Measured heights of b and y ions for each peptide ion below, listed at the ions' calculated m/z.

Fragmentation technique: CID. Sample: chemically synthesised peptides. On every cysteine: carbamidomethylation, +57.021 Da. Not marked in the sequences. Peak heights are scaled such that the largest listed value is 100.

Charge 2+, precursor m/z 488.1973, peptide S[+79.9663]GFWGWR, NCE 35
picco 175.119: 15 = y1, picco 225.027: 3 = b2, picco 302.653: 2 = y4++, picco 361.198: 22 = y2, picco 372.096: 78 = b3, picco 376.187: 5 = y5++, picco 404.698: 5 = y6++, picco 418.220: 67 = y3,
picco 558.175: 22 = b4, picco 604.299: 100 = y4, picco 615.196: 11 = b5, picco 751.367: 4 = y5, picco 801.276: 19 = b6

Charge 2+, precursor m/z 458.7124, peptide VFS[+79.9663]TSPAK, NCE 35
picco 147.113: 3 = y1, picco 218.150: 2 = y2, picco 247.144: 28 = b2, picco 315.203: 12 = y3, picco 402.235: 10 = y4, picco 409.178: 100 = y7++, picco 414.142: 9 = b3, picco 503.282: 10 = y5,
picco 602.222: 2 = b5, picco 670.281: 72 = y6, picco 699.275: 4 = b6, picco 770.312: 3 = b7, picco 817.349: 16 = y7

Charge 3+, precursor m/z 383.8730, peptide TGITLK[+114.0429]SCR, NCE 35
picco 159.076: 14 = b2, picco 175.119: 4 = y1, picco 211.594: 2 = y3++, picco 272.160: 15 = b3, picco 332.663: 53 = y4++, picco 335.150: 11 = y2, picco 364.719: 73 = b6++, picco 373.208: 13 = b4,
picco 389.205: 16 = y5++, picco 408.235: 2 = b7++, picco 422.182: 91 = y3, picco 439.729: 84 = y6++, picco 486.292: 13 = b5, picco 488.250: 7 = b8++, picco 496.271: 100 = y7++, picco 524.782: 50 = y8++,
picco 664.320: 8 = y4, picco 777.404: 2 = y5

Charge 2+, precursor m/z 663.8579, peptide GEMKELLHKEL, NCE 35
picco 261.145: 3 = y2, picco 318.112: 2 = b3, picco 344.670: 2 = b6++, picco 376.737: 2 = y6++, picco 389.239: 24 = y3, picco 401.212: 3 = b7++, picco 441.258: 9 = y7++, picco 446.207: 3 = b4,
picco 469.742: 4 = b8++, picco 505.306: 14 = y8++, picco 526.298: 23 = y4, picco 533.789: 42 = b9++, picco 570.826: 51 = y9++, picco 575.249: 12 = b5, picco 598.311: 100 = b10++, picco 635.347: 8 = y10++,
picco 639.382: 16 = y5, picco 688.333: 8 = b6, picco 752.466: 9 = y6, picco 801.417: 19 = b7, picco 881.509: 11 = y7, picco 938.476: 19 = b8, picco 1009.604: 4 = y8, picco 1066.571: 9 = b9,
picco 1140.645: 3 = y9

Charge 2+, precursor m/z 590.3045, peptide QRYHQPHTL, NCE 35
picco 370.208: 8 = y3, picco 467.261: 50 = y4, picco 474.233: 31 = b7++, picco 524.757: 35 = b8++, picco 585.289: 15 = b4, picco 713.348: 100 = b5, picco 895.442: 8 = y7